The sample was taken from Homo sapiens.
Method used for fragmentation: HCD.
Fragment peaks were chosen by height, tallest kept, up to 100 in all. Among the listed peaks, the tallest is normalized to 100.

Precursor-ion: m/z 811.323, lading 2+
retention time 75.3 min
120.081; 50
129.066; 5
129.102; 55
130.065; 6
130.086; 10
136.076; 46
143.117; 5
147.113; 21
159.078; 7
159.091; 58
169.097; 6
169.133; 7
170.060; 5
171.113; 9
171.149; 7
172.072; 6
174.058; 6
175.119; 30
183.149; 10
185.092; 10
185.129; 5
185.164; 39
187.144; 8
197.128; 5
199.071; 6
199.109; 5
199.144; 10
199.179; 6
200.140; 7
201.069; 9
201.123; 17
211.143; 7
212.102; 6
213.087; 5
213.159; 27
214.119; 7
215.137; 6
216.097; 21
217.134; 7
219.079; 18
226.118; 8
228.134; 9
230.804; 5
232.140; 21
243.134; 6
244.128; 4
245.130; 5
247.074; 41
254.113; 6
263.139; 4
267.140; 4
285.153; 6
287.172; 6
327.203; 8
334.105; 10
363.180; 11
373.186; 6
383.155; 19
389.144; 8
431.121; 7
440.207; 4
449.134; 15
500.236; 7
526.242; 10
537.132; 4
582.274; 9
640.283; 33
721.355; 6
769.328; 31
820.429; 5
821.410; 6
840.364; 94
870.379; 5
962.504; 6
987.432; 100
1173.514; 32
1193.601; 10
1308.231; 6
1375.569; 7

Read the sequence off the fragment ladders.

The precursor's neutral mass is 1620.631 Da, given m/z 811.323 and charge 2+.

The y-ion series, read from the C-terminus, with a start of 19.018 (water plus a proton):
y1 175.119: +156.101 = R
y2 232.140: +57.021 = G
y3 363.180: +131.040 = M
y4 526.242: +163.062 = Y
y5 640.283: +114.041 = N
y6 769.328: +129.045 = E
y7 840.364: +71.036 = A
y8 987.432: +147.068 = F
y9 1173.514: +186.082 = W
y11 1375.569: +202.055 = a gap that fits D + S (order open)
The gap from the last y ion to the whole peptide (MH+) is 246.07, which corresponds to a gap that fits D + M (order open)

b ladder (N-terminus first), start = proton (1.007):
b2 247.074: +246.067 = a gap that fits D + M (order open)
b3 334.105: +87.031 = S
b4 449.134: +115.029 = D

That gives <gap 246.067>SDWFAENYMGR; these steps do not settle the rest.

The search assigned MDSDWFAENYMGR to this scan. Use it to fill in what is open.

246.067 = MD (calculated 246.067)
Peptide mass: 1620.634 Da (calculated).

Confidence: 99%
Fragment ions: y1 175.12, y2 232.14, y3 363.18, y4 526.24, y5 640.28, y6 769.33, y7 840.36, y8 987.43, y9 1173.51, y11 1375.57, b2 247.07, b3 334.11, b4 449.13, b4-H2O 431.12, a2 219.08, int(SDW) 389.14, imm(F) 120.08, imm(Y) 136.08, imm(W) 159.09